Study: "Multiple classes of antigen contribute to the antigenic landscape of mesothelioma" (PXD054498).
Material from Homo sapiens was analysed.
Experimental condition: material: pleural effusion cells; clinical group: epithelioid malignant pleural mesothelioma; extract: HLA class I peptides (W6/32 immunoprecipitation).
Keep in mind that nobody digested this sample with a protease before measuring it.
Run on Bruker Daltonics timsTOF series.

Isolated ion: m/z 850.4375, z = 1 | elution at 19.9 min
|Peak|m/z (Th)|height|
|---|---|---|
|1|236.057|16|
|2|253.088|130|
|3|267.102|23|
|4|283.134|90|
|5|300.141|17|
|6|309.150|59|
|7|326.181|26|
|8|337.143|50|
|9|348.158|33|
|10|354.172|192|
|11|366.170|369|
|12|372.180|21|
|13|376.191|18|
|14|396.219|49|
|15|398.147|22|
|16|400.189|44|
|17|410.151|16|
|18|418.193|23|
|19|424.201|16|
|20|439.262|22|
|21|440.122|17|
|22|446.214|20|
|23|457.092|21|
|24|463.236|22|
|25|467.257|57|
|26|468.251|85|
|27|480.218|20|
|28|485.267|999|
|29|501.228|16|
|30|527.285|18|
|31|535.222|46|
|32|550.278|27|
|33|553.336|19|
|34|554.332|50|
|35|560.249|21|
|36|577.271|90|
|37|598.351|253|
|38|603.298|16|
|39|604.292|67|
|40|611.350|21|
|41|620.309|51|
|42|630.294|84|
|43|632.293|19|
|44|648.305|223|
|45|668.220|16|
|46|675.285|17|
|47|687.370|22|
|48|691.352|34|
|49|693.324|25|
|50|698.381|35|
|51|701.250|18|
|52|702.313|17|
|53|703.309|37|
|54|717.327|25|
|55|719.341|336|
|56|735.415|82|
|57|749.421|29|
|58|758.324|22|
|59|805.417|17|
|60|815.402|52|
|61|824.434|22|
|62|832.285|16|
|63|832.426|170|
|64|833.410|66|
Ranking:
  DHLPNAAL 0.99
Molecular formula: C37H59N11O12
Monoisotopic mass: 849.4345 Da
Precursor error: -5.0 ppm
Cleavages seen: 7 of 7
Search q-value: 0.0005
Protein match: Phosphatidate phosphatase LPIN2 (LPIN2, Q92539)
Residues: 362-369
Neutral mass: 849.430 Da
Order taken from the database: none
Fragment annotation: b2 (253.088), int(PNA) (283.134), int(PNAA) (354.172), b3 (366.170), int(LPNA) (396.219), b4 (463.236), y5-NH3 (468.251), y5 (485.267), b5-NH3 (560.249), b5 (577.271), y6 (598.351), a6 (620.309), b6-H2O (630.294), b6 (648.305), a7 (691.352), b7-NH3 (702.313), b7 (719.341), y7 (735.415), parent-H2O (832.426), parent-NH3 (833.410)